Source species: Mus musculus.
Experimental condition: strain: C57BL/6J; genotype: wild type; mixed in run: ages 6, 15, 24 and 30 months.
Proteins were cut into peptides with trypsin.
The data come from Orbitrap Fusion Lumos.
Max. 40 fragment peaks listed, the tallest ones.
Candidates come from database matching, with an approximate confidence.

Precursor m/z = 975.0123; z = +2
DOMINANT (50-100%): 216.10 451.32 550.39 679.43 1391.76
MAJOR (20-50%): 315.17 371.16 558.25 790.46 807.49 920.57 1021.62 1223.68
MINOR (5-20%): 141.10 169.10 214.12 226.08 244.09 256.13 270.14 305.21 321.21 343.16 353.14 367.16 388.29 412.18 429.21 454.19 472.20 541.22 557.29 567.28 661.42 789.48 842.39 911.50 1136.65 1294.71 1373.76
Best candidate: TNVNEPASDTLQEVK(tmtpro), probability 99%
Modifications: a TMTpro tag on K15; Mass error: +1.4 ppm; Intensity explained: 90%; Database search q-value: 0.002; Protein match: Chymase (Cma1, P21844); Protein positions: 152-166; Protein's organism: Mus musculus; Observed mass: 1948.010 Da
What each peak is: 451.32: y1, 550.39: y2, 679.43: y3, 807.49: y4, 920.57: y5, 1021.62: y6, 1136.65: y7, 1223.68: y8, 1294.71: y9, 1391.76: y10, 216.10: b2, 315.17: b3, 429.21: b4, 558.25: b5, 661.42: y3-18, 789.48: y4-18, 790.46: y4-17, 1373.76: y10-18, 412.18: b4-17, 541.22: b5-17, 141.10: int. PA-28, 169.10: int. PA, 214.12: int. NV, 226.08: int. NE-18, 244.09: int. NE, 256.13: int. PAS, 343.16: int. VNE, 371.16: int. PASD, 472.20: int. PASDT, 305.21: cleaved tag